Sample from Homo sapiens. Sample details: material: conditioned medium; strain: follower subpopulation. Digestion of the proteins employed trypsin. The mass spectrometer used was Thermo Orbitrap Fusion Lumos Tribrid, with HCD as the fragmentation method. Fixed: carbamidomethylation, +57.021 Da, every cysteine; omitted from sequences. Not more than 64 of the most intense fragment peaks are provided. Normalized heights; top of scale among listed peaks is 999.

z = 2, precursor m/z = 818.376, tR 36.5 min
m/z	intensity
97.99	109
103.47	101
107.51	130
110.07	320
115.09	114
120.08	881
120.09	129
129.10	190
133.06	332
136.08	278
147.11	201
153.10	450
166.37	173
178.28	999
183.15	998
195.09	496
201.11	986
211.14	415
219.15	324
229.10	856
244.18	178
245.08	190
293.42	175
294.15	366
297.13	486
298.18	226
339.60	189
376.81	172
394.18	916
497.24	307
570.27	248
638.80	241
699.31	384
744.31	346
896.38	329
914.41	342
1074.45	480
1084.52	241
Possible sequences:
* GHVFEESQVAGTPMF	firm
Modifications: none
Elemental formula: C73H106N18O23S
Matched intensity: 35%
Cleavages seen: 8 of 14
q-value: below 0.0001
From protein: Elongation factor 2 (EEF2, P13639)
Organism: Homo sapiens
Precursor neutral mass: 1634.737 Da
Marked peaks: 110.07: immonium H, 120.08: immonium F, 195.09: b2, 294.15: b3, 297.13: y2, 394.18: y3, 570.27: b5, 699.31: b6, 896.38: b8-H2O, 914.41: b8, 1084.52: b10